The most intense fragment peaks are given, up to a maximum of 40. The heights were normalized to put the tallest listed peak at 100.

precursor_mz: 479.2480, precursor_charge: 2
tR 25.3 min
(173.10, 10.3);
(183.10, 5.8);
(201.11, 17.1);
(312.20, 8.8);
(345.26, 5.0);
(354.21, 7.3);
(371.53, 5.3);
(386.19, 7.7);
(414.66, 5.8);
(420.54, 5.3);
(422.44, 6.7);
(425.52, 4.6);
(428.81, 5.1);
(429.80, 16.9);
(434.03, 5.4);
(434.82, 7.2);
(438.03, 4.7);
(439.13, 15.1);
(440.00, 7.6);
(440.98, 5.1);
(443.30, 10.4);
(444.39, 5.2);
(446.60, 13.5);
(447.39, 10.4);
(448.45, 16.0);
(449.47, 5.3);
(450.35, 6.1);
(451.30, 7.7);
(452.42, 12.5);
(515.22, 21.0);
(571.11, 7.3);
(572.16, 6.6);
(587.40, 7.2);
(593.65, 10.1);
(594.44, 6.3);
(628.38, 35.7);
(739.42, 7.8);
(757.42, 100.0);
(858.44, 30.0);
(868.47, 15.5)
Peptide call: VTELEQE[Dehydrated]K
Certainty: moderate
Close rivals: VTELE[Dehydrated]QEK (very low)
Localization is not certain.
Precursor neutral mass: 956.481 Da
Fragment matches (best match):
  173.10 a2+
  183.10 b2-H2O+
  201.11 b2+
  312.20 b3-H2O+
  386.19 y3+
  429.80 y7++
  443.30 b4+
  515.22 y4+
  628.38 y5+
  739.42 y6-H2O+
  757.42 y6+
  858.44 y7+

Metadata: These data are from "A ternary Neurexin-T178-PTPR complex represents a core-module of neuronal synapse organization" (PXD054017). The study's record names Mus musculus and Rattus norvegicus. Experimental condition: material: brain membrane fraction; treatment: affinity purification with anti-TAFA1; method: Orbitrap Elite, CID top10. Proteolysis was carried out with trypsin. Which fragmentation method? CID. Expect fragment mass errors of up to 0.5 m/z.